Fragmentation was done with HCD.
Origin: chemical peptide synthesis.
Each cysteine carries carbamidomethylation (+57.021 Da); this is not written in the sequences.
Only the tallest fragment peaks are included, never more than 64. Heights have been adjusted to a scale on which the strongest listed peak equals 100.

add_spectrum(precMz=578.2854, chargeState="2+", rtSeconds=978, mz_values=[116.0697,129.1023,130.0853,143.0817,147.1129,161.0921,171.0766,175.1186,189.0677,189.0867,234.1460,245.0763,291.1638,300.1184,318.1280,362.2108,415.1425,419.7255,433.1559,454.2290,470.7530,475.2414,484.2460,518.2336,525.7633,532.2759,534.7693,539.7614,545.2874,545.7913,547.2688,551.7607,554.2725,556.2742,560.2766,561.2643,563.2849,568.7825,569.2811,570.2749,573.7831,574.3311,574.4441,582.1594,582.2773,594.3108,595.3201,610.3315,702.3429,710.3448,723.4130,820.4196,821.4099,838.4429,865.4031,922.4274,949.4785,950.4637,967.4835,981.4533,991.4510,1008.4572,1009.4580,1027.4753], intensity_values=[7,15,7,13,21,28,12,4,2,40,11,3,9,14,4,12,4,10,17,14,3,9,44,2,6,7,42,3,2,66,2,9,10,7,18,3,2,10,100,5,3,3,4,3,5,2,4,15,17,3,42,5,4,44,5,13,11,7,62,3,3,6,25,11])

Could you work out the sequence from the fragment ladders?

The precursor appears at m/z 578.2854 with charge 2+; its neutral mass is 1154.556 Da.

We read the y series from the C-terminus, starting from water plus a proton (19.018):
y1 147.1129: +128.0951 = K
y2 234.1460: +87.0331 = S
y3 291.1638: +57.0178 = G
y4 454.2290: +163.0652 = Y
y5 610.3315: +156.1025 = R
y6 723.4130: +113.0815 = L/I
y7 838.4429: +115.0299 = D
y8 967.4835: +129.0406 = E
MH+ exceeds the last y ion by 188.08, corresponding to a gap (could be G + M, or S + T, in either order)

b ions read from the N-terminal end; the starting point is a proton (1.007):
b2 189.0867: +188.0794 = a gap (could be G + M, or S + T, in either order)
b3 318.1280: +129.0413 = E
b4 433.1559: +115.0279 = D
b6 702.3429: +269.1870 = a gap (could be L/I + R, in either order)
b7 865.4031: +163.0602 = Y
b8 922.4274: +57.0243 = G
b9 1009.4580: +87.0306 = S
How far from the last b ion to MH+ minus water? 128.09 = K

Result: [188.0794]EDLRYGSK, incomplete where a mass is shown. L = Leu or Ile.

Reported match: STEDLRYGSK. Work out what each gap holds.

The gap of 188.0794 is ST, calculated 188.080.
The peptide's calculated mass is 1154.557 Da.

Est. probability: 0.99
Ions assigned:
129.1023,y1-H2O
130.0853,y1-NH3
147.1129,y1
161.0921,a2
171.0766,b2-H2O
189.0867,b2
234.1460,y2
245.0763,int ED
291.1638,y3
300.1184,b3-H2O
318.1280,b3
362.2108,y6 2+
415.1425,b4-H2O
419.7255,y7 2+
433.1559,b4
454.2290,y4
475.2414,y8-H2O 2+
484.2460,y8 2+
525.7633,y9-H2O 2+
534.7693,y9 2+
569.2811,parent-H2O 2+
610.3315,y5
702.3429,b6
723.4130,y6
821.4099,y7-NH3
838.4429,y7
865.4031,b7
922.4274,b8
949.4785,y8-H2O
950.4637,y8-NH3
967.4835,y8
991.4510,b9-H2O
1009.4580,b9